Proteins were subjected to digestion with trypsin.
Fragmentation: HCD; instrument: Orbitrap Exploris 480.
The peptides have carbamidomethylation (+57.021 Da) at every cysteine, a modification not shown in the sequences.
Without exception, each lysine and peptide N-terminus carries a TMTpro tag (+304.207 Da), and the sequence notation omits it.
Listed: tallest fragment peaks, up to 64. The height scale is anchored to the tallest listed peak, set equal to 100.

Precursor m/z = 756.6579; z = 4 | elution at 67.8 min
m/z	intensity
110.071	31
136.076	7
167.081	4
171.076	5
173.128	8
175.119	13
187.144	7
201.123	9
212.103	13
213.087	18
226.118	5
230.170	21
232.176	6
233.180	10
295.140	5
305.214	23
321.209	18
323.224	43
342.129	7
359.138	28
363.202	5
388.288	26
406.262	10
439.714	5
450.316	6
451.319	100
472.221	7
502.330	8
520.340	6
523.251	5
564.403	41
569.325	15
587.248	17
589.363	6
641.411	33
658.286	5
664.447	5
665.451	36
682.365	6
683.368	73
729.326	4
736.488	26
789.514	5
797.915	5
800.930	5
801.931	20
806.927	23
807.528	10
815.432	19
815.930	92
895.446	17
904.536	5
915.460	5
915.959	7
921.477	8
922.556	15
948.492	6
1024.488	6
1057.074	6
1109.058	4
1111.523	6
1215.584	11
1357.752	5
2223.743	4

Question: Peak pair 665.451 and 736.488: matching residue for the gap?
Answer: The two peaks differ by 71.037; this matches alanine (A), residue mass 71.037.

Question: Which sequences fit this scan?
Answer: TYNPDESSKPNM(+15.99)IDAATLK, probability 95%; alternatively TYNPDESSKP(+15.99)NMIDAATLK, probability 5%

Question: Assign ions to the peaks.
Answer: 136.076 -> Imm-Y | 212.103 -> int. NP | 213.087 -> int. PD | 305.214 -> whole tag | 342.129 -> int. PDE | 359.138 -> int. PNM(+15.99) | 406.262 -> b1 | 451.319 -> y1 | 472.221 -> int. PNM(+15.99)I | 502.330 -> int. SK-H2O | 520.340 -> int. SK | 564.403 -> y2 | 569.325 -> b2 | 587.248 -> int. PNM(+15.99)ID | 658.286 -> int. PNM(+15.99)IDA | 665.451 -> y3 | 683.368 -> b3 | 736.488 -> y4 | 789.514 -> y5-H2O | 806.927 -> b9-H2O++ | 807.528 -> y5 | 815.930 -> b9++ | 895.446 -> b5 | 904.536 -> y6-H2O | 921.477 -> b11++ | 922.556 -> y6 | 948.492 -> int. PDESSK | 1024.488 -> b6 | 1109.058 -> b14++ | 1111.523 -> b7